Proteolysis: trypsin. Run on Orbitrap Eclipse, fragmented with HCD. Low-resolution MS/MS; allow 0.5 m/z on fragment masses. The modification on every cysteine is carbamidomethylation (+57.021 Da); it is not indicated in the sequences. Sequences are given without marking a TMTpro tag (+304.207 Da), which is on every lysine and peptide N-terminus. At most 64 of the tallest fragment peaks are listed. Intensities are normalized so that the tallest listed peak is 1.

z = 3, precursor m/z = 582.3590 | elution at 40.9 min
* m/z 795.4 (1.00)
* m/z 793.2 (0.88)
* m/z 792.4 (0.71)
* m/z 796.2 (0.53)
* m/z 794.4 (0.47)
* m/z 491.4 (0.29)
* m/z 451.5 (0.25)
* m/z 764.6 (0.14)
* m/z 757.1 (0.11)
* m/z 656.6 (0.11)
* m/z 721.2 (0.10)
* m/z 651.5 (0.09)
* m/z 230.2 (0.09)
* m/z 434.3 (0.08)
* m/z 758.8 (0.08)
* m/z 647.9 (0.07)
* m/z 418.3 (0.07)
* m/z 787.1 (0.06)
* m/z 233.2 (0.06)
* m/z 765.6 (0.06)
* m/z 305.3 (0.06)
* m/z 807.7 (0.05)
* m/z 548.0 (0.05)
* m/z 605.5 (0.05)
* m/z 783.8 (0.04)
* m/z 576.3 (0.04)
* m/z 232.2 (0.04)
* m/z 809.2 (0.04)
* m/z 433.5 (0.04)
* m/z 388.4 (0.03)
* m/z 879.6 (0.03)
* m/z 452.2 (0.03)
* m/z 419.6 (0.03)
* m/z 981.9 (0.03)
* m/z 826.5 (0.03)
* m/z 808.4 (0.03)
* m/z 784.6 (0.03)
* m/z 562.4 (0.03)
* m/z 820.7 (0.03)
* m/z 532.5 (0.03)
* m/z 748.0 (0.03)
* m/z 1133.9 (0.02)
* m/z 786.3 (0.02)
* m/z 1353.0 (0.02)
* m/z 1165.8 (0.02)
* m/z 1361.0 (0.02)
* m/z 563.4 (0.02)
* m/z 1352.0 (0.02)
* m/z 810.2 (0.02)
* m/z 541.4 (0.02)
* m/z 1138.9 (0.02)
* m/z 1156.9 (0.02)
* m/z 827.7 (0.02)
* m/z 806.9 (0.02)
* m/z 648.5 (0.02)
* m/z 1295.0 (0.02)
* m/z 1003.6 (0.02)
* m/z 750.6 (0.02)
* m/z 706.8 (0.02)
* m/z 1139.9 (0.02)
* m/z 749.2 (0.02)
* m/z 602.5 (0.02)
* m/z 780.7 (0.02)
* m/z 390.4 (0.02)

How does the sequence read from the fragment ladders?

The precursor at m/z 582.3590 with charge 3+ has a neutral mass of 1744.055 Da.

y ions read from the C-terminal end; the starting point is water plus a proton (19.018):
y1 451.5: +432.5 = K(+304.21)
y3 651.5: +200.0 = possibly A + E, or L/I + S, or T + V (order not shown)
y4 764.6: +113.1 = L/I
y5 879.6: +115.0 = D
MH+ minus the last y ion: 865.5 = possibly E + K(+304.21), after taking off the terminal +304.21 (order not shown)

b series from the N-terminal end, starting value H+ (1.007):
b 1165.8: +1164.8 = an unassigned stretch
b 1295.0: +129.2 = E
Subtracting water and the last b ion from MH+: 432.1 = K(+304.21)

From b 1165.8, y 651.5 and the neutral mass: 71.2 = A

Sequence with mass gaps: [gap 865.5]DLAEK. I and L are not distinguished.

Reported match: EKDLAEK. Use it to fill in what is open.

865.5 Da is [TMTpro]-EK[TMTpro], whose residues add up to 865.552.
Total: 1744.055 Da calculated, 1744.055 Da from the precursor.

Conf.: 98%
Assigned peaks:
451.5 → y1
651.5 → y3
764.6 → y4
879.6 → y5
656.6 → y6++
491.4 → b3++
548.0 → b4++
1165.8 → b5
1295.0 → b6
562.4 → y2-H2O
765.6 → y4 iso1